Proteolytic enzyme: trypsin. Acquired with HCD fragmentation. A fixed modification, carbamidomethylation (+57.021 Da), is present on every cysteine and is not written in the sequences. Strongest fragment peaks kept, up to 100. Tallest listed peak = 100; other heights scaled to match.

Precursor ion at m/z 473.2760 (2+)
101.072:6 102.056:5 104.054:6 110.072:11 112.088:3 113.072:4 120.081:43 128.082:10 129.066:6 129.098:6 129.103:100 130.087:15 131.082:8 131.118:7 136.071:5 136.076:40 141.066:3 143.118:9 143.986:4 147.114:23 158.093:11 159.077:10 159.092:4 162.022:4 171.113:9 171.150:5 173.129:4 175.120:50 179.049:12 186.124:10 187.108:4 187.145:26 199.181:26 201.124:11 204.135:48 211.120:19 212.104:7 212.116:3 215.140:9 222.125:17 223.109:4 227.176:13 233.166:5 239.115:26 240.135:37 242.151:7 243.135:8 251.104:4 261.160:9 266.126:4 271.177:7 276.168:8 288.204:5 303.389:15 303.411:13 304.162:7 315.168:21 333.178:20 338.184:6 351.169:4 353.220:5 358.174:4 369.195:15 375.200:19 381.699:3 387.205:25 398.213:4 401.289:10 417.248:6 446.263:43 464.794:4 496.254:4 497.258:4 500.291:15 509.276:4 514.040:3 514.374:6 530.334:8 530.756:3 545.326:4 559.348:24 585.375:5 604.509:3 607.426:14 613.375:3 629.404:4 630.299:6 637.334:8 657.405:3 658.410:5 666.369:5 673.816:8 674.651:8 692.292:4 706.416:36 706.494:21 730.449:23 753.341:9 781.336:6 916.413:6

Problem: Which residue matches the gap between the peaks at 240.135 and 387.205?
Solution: With a residue mass of 147.068, phenylalanine (F) matches the gap of 147.070.

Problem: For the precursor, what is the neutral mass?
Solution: 944.537 Da, from (m/z − 1.00728) × 2.

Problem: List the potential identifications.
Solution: [Gln->pyro-Glu]-QKFLLEGK [near certain, 99%]

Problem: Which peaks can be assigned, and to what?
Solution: imm Q at 101.072, imm E at 102.056, imm F at 120.081, y1-H2O at 129.103, y1-NH3 at 130.087, y1 at 147.114, y2-H2O at 186.124, y2-NH3 at 187.108, y2 at 204.135, b2-H2O at 222.125, b2-NH3 at 223.109, b2 at 240.135, y3-H2O at 315.168, y3 at 333.178, b3-H2O at 369.195, b3 at 387.205, y4 at 446.263, b4 at 500.291, y5 at 559.348, a5 at 585.375, b5 at 613.375, y6 at 706.416

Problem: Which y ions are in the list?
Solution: y1, y2, y3, y4, y5 and y6.

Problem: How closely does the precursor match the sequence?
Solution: Calc. m/z 473.2738, error +4.6 ppm.